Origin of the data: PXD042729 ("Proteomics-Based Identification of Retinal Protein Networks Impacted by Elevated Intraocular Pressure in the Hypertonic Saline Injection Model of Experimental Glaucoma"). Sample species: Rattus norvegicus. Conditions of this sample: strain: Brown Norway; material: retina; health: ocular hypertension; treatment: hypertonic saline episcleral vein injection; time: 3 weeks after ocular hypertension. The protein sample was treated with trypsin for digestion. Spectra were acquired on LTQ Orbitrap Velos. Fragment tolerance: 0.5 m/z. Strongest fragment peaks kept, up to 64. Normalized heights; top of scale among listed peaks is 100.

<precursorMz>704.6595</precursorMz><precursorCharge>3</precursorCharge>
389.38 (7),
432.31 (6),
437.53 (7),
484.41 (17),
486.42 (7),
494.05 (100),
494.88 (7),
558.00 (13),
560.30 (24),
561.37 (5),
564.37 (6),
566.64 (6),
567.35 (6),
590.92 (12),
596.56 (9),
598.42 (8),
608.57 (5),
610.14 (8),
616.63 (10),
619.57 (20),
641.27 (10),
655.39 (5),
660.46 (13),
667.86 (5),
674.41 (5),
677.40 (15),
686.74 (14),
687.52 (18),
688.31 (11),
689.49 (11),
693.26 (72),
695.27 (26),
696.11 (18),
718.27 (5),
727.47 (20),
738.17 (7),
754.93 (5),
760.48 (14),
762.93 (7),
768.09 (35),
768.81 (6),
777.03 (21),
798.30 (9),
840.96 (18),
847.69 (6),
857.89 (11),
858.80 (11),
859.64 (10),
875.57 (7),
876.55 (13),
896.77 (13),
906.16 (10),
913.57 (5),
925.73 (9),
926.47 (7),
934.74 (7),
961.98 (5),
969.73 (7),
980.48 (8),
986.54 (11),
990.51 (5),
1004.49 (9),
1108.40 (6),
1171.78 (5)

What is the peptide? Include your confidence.
QHTQLEDQQEDTVQEGAR
Posterior probability: 99%

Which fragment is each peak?
432.31 [y4] | 560.30 [y5] | 760.48 [y7] | 875.57 [y8] | 1004.49 [y9] | 980.48 [b8] | 1108.40 [b9] | 619.57 [b10²⁺] | 727.47 [b12²⁺] | 777.03 [b13²⁺] | 840.96 [b14²⁺] | 641.27 [y6-H2O] | 558.00 [y10-H2O²⁺] | 768.09 [b13-H2O²⁺] | 561.37 [y5 iso1]